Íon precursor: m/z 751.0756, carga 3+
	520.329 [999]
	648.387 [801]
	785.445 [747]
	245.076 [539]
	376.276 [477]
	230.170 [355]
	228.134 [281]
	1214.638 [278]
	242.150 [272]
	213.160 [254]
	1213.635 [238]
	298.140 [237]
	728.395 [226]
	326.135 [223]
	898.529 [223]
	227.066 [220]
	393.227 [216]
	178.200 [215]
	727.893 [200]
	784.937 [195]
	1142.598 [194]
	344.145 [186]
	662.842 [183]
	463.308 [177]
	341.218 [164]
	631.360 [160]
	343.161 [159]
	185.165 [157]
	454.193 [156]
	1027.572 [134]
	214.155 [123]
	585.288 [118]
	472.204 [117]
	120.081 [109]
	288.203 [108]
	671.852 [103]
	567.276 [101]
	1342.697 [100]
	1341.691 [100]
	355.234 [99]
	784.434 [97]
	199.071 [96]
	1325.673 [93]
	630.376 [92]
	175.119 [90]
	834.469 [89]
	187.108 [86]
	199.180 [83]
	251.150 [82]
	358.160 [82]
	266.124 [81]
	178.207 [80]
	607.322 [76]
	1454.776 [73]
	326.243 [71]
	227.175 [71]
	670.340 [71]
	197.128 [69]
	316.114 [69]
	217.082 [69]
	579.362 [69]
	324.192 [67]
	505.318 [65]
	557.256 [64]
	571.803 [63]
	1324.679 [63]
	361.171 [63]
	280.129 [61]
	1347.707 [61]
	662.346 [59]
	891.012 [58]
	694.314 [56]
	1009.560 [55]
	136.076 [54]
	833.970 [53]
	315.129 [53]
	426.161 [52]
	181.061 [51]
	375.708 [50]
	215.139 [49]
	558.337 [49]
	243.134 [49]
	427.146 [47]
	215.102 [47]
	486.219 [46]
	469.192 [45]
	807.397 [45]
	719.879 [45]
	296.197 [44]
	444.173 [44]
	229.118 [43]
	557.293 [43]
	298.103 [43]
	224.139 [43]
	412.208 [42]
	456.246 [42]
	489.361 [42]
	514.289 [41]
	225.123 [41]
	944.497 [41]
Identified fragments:
376.276: y1 +K(+229.16)
463.308: y2 +S
520.329: y3 +G
648.387: y4 +Q
785.445: y5 +H
393.227: y5++
898.529: y6 +L
1027.572: y7 +E
514.289: y7++
1142.598: y8 +D
571.803: y8++
1213.635: y9 +A
607.322: y9++
1341.691: y10 +Q
1454.776: y11 +L
727.893: y11++
784.434: y12++ +L
833.970: y13++ +V
245.076: b2 +ED
344.145: b3 +V
472.204: b4 +Q
585.288: b5 +L
630.376: y4-H2O
631.360: y4-NH3
1009.560: y7-H2O
1324.679: y10-NH3
662.346: y10-H2O++
662.842: y10-NH3++
227.066: b2-H2O
326.135: b3-H2O
454.193: b4-H2O
567.276: b5-H2O
217.082: a2
557.293: a5
185.165: LV-CO internal
187.108: DV-CO internal
199.180: LL-CO internal
213.160: LV internal
214.155: QL-CO internal
215.102: DV internal
215.139: EL-CO internal
225.123: EL-H2O internal
227.175: LL internal
228.134: VQ internal
242.150: QL internal
243.134: EL internal
251.150: LH internal
266.124: HQ internal
298.103: ADE-H2O internal
315.129: QAD internal
316.114: ADE internal
326.243: LVL internal
341.218: VQL internal
343.161: DVQ internal
355.234: LLQ internal
358.160: DEL internal
444.173: QADE internal
456.246: DVQL internal
230.170: tag ion
728.395: y11++ isotope
834.469: y13++ isotope
1214.638: y9 isotope
1325.673: y10-NH3 isotope
1342.697: y10 isotope
ID: EDVQLVLLQADELHQGSK(+229.16) - secure, 99%
Chemical formula: C95[13C]4H164N25[15N]O33
Precursor mass error: -0.4 ppm
Share of listed intensity explained: 80%
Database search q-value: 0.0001
Protein match: Regulator of microtubule dynamics protein 3 (Rmdn3, Q3UJU9)

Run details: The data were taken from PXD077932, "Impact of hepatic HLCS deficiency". The sample was obtained from Mus musculus. Sample details: run type: fraction series; material: liver; genotype: Hlcs floxed; time: 24 h fasted; tmt mix: eGFP-injected control and iCre-injected Hlcs liver knockout; fraction: 19. The proteins were cleaved with trypsin. How were the spectra acquired? On Orbitrap Fusion Lumos, using HCD.